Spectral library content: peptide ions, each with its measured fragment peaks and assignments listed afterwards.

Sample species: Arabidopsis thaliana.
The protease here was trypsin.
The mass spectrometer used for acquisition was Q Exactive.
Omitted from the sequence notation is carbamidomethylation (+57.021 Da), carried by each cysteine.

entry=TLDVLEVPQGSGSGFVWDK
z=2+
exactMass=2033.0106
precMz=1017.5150
#Peak m/z	RelativeIntensity	label
330.1644	0.08	b3
429.2316	0.05	b4
448.2218	0.03	y3
524.3069	0.02	b5-H2O
542.3145	0.03	b5
558.2753	0.02
632.8059	0.02	y12++
639.3312	0.02
653.3491	0.04	b6-H2O
656.3939	0.03
671.3614	0.05	b6
718.3221	0.02
752.4221	0.01	b7-H2O
770.4308	0.02	b7
789.3875	0.02
817.3915	0.05
860.4556	0.02
871.8859	0.02
892.9675	0.02
895.4222	0.02	y8
916.4947	0.01
935.9291	0.01
952.4380	0.02
982.4528	0.02	y9
1003.4799	0.03
1039.4763	0.09	y10
1103.5356	0.02
1118.4944	0.07
1229.5679	0.03
1246.5903	0.08	y12-H2O
1264.5973	1.00	y12
1299.6254	0.02
1363.6647	0.15	y13
1375.6445	0.03
1492.7029	0.07	y14
1503.7155	0.12
1605.7922	0.06	y15
Certainty: confident